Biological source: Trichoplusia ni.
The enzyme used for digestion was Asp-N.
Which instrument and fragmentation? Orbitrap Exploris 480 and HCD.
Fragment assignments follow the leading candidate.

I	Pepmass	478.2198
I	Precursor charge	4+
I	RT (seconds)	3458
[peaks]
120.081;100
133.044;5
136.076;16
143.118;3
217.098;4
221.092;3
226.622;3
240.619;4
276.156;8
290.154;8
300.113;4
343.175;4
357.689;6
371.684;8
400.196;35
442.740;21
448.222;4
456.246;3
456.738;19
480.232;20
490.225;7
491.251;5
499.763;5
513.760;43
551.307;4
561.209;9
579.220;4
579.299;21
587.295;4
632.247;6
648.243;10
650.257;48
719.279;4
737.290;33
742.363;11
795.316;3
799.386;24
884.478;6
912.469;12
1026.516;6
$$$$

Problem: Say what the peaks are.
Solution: 490.225 y4 | 650.257 y5 | 737.290 y6 | 343.175 b3 | 480.232 b4 | 240.619 b4++ | 579.299 b5 | 290.154 b5++ | 742.363 b6 | 371.684 b6++ | 799.386 b7 | 400.196 b7++ | 912.469 b8 | 456.738 b8++ | 1026.516 b9 | 513.760 b9++ | 587.295 b10++ | 632.247 y5-H2O | 719.279 y6-H2O | 448.222 b8-NH3++ | 551.307 a5 | 884.478 a8 | 221.092 int(YG) | 561.209 int(C(+57.02)RED) | 120.081 Imm-F | 133.044 Imm-C(cam) | 136.076 Imm-Y

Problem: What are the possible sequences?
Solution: DARHVYGLNFSC(+57.02)REDA [99%]

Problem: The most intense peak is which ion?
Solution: That peak, m/z 120.081, is Imm-F: the immonium ion of phenylalanine.